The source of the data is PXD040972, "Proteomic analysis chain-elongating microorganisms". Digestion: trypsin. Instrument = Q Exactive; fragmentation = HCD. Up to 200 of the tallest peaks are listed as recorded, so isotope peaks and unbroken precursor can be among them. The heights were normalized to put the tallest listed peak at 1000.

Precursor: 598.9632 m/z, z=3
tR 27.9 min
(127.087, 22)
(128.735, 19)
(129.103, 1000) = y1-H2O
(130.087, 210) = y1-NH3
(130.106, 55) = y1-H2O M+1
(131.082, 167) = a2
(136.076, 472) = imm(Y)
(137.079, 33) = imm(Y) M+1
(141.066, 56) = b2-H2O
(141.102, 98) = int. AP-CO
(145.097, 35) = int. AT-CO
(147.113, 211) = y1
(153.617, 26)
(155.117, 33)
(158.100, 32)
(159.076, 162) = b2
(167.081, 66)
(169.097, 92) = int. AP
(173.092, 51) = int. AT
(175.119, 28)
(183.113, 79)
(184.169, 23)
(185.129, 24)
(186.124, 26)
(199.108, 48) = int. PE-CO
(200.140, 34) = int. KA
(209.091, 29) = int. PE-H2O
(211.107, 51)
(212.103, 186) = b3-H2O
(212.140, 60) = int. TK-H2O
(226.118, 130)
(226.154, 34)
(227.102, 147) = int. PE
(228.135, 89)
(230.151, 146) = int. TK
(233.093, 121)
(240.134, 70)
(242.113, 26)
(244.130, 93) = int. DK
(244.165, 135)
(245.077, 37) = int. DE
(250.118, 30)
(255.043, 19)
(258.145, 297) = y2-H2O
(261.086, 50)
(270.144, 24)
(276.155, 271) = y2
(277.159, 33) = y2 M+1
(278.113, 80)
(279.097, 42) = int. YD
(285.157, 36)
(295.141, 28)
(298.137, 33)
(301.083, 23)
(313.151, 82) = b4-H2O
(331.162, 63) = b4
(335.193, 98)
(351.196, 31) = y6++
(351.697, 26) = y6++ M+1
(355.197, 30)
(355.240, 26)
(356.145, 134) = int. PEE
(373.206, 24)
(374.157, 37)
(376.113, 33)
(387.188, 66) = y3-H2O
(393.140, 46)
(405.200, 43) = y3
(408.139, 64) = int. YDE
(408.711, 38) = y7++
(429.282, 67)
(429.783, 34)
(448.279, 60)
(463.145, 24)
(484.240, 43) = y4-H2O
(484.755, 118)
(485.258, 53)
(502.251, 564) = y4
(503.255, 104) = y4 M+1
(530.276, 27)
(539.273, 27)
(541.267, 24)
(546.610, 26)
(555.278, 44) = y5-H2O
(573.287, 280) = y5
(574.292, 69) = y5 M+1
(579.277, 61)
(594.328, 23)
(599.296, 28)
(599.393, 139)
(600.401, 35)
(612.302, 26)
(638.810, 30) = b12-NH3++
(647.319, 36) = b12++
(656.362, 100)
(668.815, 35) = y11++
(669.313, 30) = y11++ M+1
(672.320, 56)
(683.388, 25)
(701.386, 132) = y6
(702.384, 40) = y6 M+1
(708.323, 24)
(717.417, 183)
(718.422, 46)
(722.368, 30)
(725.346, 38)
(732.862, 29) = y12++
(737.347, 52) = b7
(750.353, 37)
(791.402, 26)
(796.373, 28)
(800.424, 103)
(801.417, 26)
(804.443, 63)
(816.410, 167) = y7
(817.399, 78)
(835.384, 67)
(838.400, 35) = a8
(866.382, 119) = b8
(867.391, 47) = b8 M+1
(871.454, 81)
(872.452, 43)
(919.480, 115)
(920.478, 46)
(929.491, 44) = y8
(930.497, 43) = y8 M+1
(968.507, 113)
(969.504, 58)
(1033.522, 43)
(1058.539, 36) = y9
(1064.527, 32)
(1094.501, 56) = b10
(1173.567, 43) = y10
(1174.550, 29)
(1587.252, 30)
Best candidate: ASATKYDEIDKAPEEK [99%]
Modified residues: none | Theoretical neutral mass: 1793.8683 Da | Precursor error: -0.3 ppm | Explained intensity: 63% | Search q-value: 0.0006 | Neutral mass: 1793.868 Da